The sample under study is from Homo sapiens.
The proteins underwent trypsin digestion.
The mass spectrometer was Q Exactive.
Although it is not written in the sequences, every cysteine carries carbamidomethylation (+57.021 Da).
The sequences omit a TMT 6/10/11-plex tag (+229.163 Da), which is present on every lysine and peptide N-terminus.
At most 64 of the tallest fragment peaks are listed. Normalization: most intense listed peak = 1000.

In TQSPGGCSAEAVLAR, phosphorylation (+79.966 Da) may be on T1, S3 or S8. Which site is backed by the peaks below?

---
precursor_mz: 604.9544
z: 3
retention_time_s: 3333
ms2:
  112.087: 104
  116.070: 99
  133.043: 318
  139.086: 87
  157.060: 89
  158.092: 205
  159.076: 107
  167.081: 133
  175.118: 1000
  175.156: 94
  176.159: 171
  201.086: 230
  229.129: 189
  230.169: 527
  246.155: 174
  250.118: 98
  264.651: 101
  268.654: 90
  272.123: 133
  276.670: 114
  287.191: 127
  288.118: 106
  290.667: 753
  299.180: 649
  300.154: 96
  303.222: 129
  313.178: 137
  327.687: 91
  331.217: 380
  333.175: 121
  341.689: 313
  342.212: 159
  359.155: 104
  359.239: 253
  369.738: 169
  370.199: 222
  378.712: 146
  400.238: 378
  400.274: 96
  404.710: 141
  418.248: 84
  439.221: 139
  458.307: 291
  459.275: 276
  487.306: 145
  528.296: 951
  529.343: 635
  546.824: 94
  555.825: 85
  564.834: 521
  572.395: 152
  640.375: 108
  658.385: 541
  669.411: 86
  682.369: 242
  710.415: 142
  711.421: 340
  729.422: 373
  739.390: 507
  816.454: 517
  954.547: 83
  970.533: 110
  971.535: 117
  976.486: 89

The modification is assigned to S3: TQS(+79.97)PGGCSAEAVLAR. It is S3, and not T1, that fits b1 at 331.217 and b2 at 459.275. Ion evidence (y8 at 816.454 and y9 at 976.486) fits S3, not S8.

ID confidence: 99%
Identified fragments:
112.087 → immonium R-NH3
133.043 → immonium C(cam)
158.092 → y1-NH3
159.076 → internal SA
175.118 → y1
201.086 → internal AE
229.129 → y2-NH3
230.169 → tag ion
246.155 → y2
272.123 → internal AEA
288.118 → internal SAE
300.154 → internal EAV
303.222 → a1
331.217 → b1
342.212 → y3-NH3
359.155 → internal SAEA
359.239 → y3
458.307 → y4
459.275 → b2
528.296 → b3-H3PO4
529.343 → y5
640.375 → y6-H2O
658.385 → y6
682.369 → b5-H3PO4
729.422 → y7
739.390 → b6-H3PO4
816.454 → y8
976.486 → y9